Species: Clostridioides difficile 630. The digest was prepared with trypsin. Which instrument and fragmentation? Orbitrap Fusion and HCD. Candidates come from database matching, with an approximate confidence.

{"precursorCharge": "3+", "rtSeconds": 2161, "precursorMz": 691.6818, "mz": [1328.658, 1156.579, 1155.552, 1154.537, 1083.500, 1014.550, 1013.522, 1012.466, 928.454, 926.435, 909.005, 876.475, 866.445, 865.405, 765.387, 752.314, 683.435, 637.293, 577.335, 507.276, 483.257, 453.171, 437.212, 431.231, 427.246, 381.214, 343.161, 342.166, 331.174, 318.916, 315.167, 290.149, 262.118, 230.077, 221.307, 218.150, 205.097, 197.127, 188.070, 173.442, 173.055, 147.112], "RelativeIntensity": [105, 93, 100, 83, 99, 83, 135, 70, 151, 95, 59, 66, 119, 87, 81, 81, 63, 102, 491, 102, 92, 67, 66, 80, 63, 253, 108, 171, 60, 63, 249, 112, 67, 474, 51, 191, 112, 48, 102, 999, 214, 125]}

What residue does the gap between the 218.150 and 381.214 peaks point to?
The peaks are 163.064 apart, matching tyrosine (Y) with residue mass 163.063.

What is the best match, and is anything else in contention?
DGGIAAFIDAEHALDPVYAK
Certainty: 99%

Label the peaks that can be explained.
y_1 147.112, b_2 173.055, internal-PV 197.127, y_2 218.150, b_3 230.077, internal-AAF 290.149, a_4 315.167, b_4 343.161, y_3 381.214, internal-PVYA 431.231, internal-HALD 437.212, internal-DAEH 453.171, y_9++ 507.276, y_5 577.335, y_8 876.475, b_18++ 928.454, y_12 1328.658